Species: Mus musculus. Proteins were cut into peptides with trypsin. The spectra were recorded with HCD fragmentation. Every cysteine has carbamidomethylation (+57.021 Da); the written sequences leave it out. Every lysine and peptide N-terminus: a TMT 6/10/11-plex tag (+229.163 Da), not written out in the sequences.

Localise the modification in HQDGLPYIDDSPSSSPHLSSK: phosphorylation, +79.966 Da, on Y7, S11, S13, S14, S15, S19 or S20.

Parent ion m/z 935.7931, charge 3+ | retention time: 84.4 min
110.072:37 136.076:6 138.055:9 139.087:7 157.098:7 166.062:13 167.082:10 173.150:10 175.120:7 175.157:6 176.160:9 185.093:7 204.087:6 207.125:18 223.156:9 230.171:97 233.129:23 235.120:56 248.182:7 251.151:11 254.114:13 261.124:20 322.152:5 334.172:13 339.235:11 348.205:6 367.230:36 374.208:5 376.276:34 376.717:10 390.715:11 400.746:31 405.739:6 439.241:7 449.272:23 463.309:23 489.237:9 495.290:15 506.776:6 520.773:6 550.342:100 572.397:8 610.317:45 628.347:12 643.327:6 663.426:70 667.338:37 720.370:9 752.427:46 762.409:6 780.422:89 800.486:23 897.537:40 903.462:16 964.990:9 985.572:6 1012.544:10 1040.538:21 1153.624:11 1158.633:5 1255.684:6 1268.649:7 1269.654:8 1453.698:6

y10^2+ at 628.347, y9 at 1158.633 and y10 at 1255.684 can be matched with the modification on S11, but not with it on S13. When tested against y10^2+ at 628.347, y9 at 1158.633 and y10 at 1255.684, the placement at S11 holds and the placement at S14 does not. Supporting ion data: b7 at 1040.538, b8 at 1153.624 and b9 at 1268.649. Fit: S11, not Y7. The site is S11, and the peptide is written HQDGLPYIDDS[+79.9663]PSSSPHLSSK.

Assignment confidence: 0.99
Annotated peaks: 110.072 -> immonium H, 136.076 -> immonium Y, 157.098 -> PS-28 internal, 167.082 -> PS-18 internal, 185.093 -> PS internal, 207.125 -> PH-28 internal, 223.156 -> y2-18^2+, 230.171 -> tag ion, 233.129 -> PY-28 internal, 235.120 -> PH internal, 251.151 -> HL internal, 261.124 -> PY internal, 322.152 -> SPH internal, 334.172 -> b4^2+, 339.235 -> a1, 348.205 -> PHL internal, 367.230 -> b1, 374.208 -> LPY internal, 376.276 -> y1, 390.715 -> b5^2+, 400.746 -> y5^2+, 439.241 -> b6^2+, 449.272 -> y6^2+, 463.309 -> y2, 489.237 -> PYID internal, 495.290 -> b2, 520.773 -> b7^2+, 550.342 -> y3, 610.317 -> b3, 628.347 -> y10^2+, 663.426 -> y4, 667.338 -> b4, 720.370 -> y12-98^2+, 752.427 -> a5, 762.409 -> b5-18, 780.422 -> b5, 800.486 -> y5, 897.537 -> y6, 1012.544 -> a7, 1040.538 -> b7, 1153.624 -> b8, 1158.633 -> y9, 1255.684 -> y10, 1268.649 -> b9, 1269.654 -> b9 13C